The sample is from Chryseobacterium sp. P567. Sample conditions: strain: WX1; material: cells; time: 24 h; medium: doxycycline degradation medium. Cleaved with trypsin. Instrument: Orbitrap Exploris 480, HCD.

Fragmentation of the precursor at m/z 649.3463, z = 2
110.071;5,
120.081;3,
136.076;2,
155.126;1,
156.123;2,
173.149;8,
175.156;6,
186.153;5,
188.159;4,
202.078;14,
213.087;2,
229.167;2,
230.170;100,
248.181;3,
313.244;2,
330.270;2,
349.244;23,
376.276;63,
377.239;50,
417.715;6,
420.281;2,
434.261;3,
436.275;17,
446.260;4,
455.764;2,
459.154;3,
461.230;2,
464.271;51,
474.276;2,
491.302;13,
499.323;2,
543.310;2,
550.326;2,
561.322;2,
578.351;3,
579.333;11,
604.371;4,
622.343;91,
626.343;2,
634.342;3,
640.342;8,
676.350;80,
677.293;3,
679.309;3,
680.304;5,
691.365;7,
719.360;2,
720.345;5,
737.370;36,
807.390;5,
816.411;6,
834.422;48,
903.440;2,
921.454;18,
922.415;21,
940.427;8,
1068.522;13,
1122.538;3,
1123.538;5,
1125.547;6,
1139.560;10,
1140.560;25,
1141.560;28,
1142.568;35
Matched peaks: 376.276 is y1 +K[TMT6plex], 491.302 is y2 +D, 622.343 is y3 +M, 737.370 is y4 +N[Deamidated], 834.422 is y5 +P, 417.715 is y5^2, 921.454 is y6 +S, 461.230 is y6^2, 377.239 is b1 +[TMT6plex]-F, 464.271 is b2 +S, 561.322 is b3 +P, 676.350 is b4 +N[Deamidated], 807.390 is b5 +M, 922.415 is b6 +D, 474.276 is y2-NH3, 719.360 is y4-H2O, 720.345 is y4-NH3, 816.411 is y5-H2O, 903.440 is y6-H2O, 446.260 is b2-H2O, 543.310 is b3-H2O, 349.244 is a1, 436.275 is a2, 640.342 is precursor-H2O^2, 213.087 is internal PN[Deamidated], 459.154 is internal PN[Deamidated]MD, 120.081 is imm. F, 230.170 is cleaved tag
Best candidate: [TMT6plex]-FSPN[Deamidated]MDK[TMT6plex] (99%)
Modifications: a TMT 6/10/11-plex tag on the N-terminus, deamidation on N4 and a TMT 6/10/11-plex tag on K7; Elemental formula: C52[13C]8H94N10[15N]2O17S; Calculated mass: 1296.6790 Da; Measured neutral mass: 1296.678 Da; Order not fixed by the main ion series: none